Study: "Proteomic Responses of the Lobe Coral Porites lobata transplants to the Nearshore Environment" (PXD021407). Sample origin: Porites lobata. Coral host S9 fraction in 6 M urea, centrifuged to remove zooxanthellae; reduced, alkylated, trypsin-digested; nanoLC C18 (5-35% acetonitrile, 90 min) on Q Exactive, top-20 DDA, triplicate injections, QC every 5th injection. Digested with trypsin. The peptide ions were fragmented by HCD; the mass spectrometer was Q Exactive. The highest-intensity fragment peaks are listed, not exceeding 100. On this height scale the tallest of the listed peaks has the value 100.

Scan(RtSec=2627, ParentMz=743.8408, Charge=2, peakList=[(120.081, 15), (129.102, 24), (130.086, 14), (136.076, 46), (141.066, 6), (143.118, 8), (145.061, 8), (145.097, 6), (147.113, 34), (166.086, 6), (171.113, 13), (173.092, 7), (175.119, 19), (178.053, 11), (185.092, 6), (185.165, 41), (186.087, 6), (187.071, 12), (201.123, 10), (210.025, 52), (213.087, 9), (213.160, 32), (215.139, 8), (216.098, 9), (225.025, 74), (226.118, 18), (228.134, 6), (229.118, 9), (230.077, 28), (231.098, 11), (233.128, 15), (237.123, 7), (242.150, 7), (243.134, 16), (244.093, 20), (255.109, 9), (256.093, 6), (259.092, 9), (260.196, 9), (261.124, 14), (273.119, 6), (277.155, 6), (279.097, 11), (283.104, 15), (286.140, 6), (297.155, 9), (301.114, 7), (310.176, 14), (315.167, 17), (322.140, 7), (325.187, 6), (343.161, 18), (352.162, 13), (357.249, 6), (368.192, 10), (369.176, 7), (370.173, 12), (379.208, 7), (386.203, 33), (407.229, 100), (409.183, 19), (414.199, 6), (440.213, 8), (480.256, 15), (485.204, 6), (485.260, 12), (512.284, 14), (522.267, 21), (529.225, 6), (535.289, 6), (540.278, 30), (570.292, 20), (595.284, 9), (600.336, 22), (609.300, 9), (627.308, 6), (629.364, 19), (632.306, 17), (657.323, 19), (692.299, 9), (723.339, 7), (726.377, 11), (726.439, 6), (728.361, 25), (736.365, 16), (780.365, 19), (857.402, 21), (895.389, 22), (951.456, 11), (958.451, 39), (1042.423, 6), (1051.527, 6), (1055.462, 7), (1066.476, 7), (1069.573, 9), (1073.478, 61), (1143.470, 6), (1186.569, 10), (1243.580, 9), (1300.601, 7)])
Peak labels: {"y(1) +K": 147.113, "y(2) +Y": 310.176, "y(3) +P": 407.229, "y(4) +Y": 570.292, "y(5) +S": 657.323, "y(6) +A": 728.361, "y(7) +E": 857.402, "y(8) +T": 958.451, "y(9) +D": 1073.478, "y(10) +L": 1186.569, "y(11) +G": 1243.580, "y(12) +G": 1300.601, "b(2) +AN[+0.9840]": 187.071, "b(3) +G": 244.093, "b(4) +G": 301.114, "b(5) +L": 414.199, "b(6) +D": 529.225, "y(1)-H2O": 129.102, "y(1)-NH3": 130.086, "y(9)-H2O": 1055.462, "b(4)-H2O": 283.104, "a(3)": 216.098, "a(4)": 273.119, "a(5)": 386.203, "int(GGL)": 228.134, "int(N[+0.9840]GG)": 230.077, "int(GLD)": 286.140, "int(ASY)": 322.140, "int(N[+0.9840]GGL)": 343.161, "Imm-Y": 136.076}
ID: AN[+0.9840]GGLDTEASYPYK (prob. 98%)
PTMs: deamidation on N2; Elemental formula: C65H95N15O25; Share of listed intensity explained: 41%; Cleavages seen: 12 of 13; Protein match: PX domain-containing protein (PLOB_00011466, A0ABN8R0I1); Protein positions: 191-204; Measured neutral mass: 1485.667 Da; Order not fixed by the main ion series: A1-N2